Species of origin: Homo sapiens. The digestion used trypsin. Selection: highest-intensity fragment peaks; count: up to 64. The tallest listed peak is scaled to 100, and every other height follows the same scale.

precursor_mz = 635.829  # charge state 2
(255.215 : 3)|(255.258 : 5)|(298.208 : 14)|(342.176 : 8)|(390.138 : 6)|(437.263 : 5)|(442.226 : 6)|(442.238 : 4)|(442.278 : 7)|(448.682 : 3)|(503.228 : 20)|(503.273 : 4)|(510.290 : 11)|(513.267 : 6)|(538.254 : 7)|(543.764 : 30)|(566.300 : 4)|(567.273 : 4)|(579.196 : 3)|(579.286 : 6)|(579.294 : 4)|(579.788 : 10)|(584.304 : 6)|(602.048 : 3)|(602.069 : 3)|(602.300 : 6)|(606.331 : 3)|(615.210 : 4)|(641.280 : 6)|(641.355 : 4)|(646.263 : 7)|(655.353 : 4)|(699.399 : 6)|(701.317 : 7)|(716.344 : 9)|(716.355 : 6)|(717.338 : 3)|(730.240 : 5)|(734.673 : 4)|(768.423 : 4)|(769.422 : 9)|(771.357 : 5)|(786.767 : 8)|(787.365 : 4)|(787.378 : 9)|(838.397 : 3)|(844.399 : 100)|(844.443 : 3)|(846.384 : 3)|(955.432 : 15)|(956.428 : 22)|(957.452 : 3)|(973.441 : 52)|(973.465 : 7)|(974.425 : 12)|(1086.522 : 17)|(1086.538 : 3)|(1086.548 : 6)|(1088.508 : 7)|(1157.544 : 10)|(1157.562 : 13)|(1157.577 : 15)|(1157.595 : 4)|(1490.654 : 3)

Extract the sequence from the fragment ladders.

With m/z 635.829 and charge 2+, the precursor has a neutral mass of 1269.643 Da.

In the y series, reading runs from the C-terminus and begins at water plus a proton (19.018):
y? 390.138: +371.120 = a gap of unknown composition
y? 503.228: +113.090 = L/I
y? 602.300: +99.072 = V
y? 716.344: +114.044 = N
y? 787.378: +71.034 = A
y? 844.399: +57.021 = G
y? 973.441: +129.042 = E
y? 1086.522: +113.081 = L/I
y? 1157.562: +71.040 = A
End of the y ladder to MH+: 113.09 = L/I

b ladder (N-terminus first), start = proton (1.007):
b? 298.208: +297.201 = a gap of unknown composition
b? 768.423: +470.215 = a gap of unknown composition
Last b ion to MH+ minus water: 484.22 = a gap of unknown composition

That gives LALEGANVL{371.120}; these steps do not settle the rest. Leu and Ile weigh the same, so both are written L.

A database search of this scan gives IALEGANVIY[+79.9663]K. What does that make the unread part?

371.120 Da is Y[+79.9663]K, whose residues add up to 371.125.
The whole peptide comes to 1269.637 Da, against 1269.643 measured.

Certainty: 99%
Ion assignments: 298.208 (b3), 342.176 (internal GANV), 390.138 (y2), 503.228 (y3), 543.764 (y9(2+)), 579.286 (y10(2+)), 602.300 (y4), 716.344 (y5), 768.423 (b8), 787.378 (y6), 844.399 (y7), 955.432 (y8-H2O), 956.428 (y8-NH3), 973.441 (y8), 1086.522 (y9), 1157.562 (y10)